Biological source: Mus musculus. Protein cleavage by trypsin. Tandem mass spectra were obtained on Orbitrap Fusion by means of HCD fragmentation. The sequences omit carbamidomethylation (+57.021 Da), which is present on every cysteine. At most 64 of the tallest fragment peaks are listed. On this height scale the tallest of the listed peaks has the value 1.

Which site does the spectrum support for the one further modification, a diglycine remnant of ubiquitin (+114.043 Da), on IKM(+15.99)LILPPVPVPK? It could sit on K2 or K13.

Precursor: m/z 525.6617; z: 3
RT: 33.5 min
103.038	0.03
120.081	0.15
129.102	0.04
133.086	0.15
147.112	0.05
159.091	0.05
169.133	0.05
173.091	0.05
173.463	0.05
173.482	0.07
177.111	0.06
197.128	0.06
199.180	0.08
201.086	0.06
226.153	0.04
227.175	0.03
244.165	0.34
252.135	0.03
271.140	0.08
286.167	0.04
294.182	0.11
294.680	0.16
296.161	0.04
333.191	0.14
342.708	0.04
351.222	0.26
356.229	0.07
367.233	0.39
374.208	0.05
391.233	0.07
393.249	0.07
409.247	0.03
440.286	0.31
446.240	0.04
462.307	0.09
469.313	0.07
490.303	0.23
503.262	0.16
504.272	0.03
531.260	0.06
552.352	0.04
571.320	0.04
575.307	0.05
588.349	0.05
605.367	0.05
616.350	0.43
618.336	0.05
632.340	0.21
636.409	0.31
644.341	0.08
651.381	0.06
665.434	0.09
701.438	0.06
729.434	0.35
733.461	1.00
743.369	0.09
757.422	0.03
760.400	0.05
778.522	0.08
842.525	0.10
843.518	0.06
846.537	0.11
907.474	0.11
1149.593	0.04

Ion(s) y7^2 at 367.233, b4 at 616.350 and y7 at 733.461: match for K2, no match for K13. Position of the modification: K2. Written out: IK(+114.04)M(+15.99)LILPPVPVPK.

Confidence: near certain, 99%
Ions assigned:
mz,ion
129.102,y1-H2O
147.112,y1
169.133,int(PV-CO)
197.128,int(PV)
199.180,int(LI-CO)
226.153,y2-H2O
227.175,int(LI)
244.165,y2
252.135,b3^2
294.182,int(PPV)
356.229,b2
367.233,y7^2
374.208,int(M(+15.99)LI)
391.233,int(PPVP)
393.249,int(PVPV)
440.286,y4
490.303,int(PPVPV)
503.262,b3
552.352,b4-CH4SO
588.349,a4
616.350,b4
636.409,y6
665.434,b5-CH4SO
701.438,a5
729.434,b5
733.461,y7
778.522,b6-CH4SO
842.525,b6
846.537,y8